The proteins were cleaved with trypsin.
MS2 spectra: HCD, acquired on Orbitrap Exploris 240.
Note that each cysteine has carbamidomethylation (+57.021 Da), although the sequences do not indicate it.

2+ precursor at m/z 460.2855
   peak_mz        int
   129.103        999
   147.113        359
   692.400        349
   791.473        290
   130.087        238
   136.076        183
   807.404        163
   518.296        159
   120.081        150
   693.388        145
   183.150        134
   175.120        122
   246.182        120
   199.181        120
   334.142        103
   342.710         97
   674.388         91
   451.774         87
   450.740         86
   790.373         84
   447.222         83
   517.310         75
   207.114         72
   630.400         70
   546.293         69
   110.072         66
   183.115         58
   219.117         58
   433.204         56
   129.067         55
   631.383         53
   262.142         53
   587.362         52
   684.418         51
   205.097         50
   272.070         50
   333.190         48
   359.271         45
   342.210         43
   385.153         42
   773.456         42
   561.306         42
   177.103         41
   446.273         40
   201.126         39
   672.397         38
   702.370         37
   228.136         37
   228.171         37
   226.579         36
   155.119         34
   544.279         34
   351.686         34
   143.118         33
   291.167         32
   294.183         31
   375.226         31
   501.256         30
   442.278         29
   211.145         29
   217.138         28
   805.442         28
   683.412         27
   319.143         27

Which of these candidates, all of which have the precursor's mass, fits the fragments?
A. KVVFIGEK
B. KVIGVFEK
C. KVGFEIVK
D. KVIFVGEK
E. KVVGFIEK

KVGFEIVK, candidate C. The counts of b and y ions that match are 5 for A, 5 for B, 9 for C, 5 for D and 5 for E.

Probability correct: 99%
Peaks accounted for: 120.081 is imm. F | 129.103 is y1-H2O | 130.087 is y1-NH3 | 147.113 is y1 | 211.145 is b2-NH3 | 228.171 is b2 | 246.182 is y2 | 334.142 is internal GFE | 359.271 is y3 | 447.222 is internal GFEI | 451.774 is prec-NH3++ | 544.279 is b5-NH3 | 561.306 is b5 | 674.388 is b6 | 692.400 is y6 | 773.456 is b7 | 791.473 is y7